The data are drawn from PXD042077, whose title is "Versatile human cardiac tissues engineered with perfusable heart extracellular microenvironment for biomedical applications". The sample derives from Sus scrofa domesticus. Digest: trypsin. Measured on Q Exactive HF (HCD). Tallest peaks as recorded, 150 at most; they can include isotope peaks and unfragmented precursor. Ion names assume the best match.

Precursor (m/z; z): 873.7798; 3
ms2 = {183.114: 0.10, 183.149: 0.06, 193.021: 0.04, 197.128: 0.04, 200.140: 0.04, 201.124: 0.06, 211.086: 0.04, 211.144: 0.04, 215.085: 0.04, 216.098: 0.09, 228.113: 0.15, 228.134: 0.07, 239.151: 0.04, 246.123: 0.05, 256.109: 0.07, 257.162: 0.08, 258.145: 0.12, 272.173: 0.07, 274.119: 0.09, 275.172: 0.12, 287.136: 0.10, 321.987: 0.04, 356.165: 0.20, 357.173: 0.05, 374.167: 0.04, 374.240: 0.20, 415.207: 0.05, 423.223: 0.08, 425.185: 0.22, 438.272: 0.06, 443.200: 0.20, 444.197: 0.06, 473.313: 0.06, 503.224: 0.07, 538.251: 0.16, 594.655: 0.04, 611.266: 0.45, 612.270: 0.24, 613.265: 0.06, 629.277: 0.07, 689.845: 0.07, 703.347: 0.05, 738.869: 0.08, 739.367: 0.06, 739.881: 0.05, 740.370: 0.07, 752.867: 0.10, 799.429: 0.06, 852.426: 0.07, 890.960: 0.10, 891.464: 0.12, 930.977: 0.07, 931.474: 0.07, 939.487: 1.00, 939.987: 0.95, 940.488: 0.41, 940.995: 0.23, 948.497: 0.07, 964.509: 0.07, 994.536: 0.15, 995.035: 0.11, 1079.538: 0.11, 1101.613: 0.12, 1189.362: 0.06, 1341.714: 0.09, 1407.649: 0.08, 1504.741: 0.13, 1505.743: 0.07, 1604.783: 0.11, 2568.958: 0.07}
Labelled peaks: y2 +QK = 275.172; y3 +V = 374.240; y4 +V = 473.313; y6 +YY = 799.429; y16^2 = 890.960; y17^2 +P = 939.487; b3 +C(+39.99)VL = 356.165; b4 +S = 443.200; b5 +W = 629.277; y2-H2O = 257.162; y2-NH3 = 258.145; y17-NH3^2 = 930.977; b4-H2O = 425.185; b5-H2O = 611.266; a2 = 215.085; internal-LS-H2O = 183.114; internal-LP-CO = 183.149; internal-AK = 200.140; internal-LS = 201.124; internal-LP = 211.144; internal-VQ = 228.134; internal-SW-CO = 246.123; internal-SW-H2O = 256.109; internal-SW = 274.119; internal-PPLD = 423.223; internal-PPLDD = 538.251; b5-H2O iso1 = 612.270; y16^2 iso1 = 891.464; y17-NH3^2 iso1 = 931.474; y17^2 iso1 = 939.987; y17^2 iso2 = 940.488; y17^2 iso3 = 940.995
ID: C(+39.99)VLSWLPPLDDGGAKIDYYVVQK [tentative, 40%]